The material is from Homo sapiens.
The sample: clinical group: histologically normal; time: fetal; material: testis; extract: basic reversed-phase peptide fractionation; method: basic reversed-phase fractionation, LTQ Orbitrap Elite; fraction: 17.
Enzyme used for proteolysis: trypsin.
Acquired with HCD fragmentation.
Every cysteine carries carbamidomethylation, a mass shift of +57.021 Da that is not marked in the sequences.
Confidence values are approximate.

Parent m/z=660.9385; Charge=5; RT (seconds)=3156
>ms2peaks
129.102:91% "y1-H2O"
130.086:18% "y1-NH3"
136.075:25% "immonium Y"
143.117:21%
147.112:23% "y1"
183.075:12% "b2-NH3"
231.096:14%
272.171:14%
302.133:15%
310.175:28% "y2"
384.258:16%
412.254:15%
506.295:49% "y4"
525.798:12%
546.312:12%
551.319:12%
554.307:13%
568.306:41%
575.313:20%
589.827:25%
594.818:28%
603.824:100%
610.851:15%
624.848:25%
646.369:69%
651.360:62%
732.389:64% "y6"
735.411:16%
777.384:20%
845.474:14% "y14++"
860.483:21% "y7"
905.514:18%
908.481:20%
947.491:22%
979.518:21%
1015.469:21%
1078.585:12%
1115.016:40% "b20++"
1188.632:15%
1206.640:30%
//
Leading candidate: AQGHGAKGDNVYEFHLEFLDLVKPEPVYK [fairly high, 90%]
Formula: C153H226N38O44 | Monoisotopic mass: 3299.6615 Da | Error: -1.6 ppm | Bond coverage: 7 of 28 | Order taken from the database: A1-H15, L16-D20, L21-V22, P24-E25, P26-V27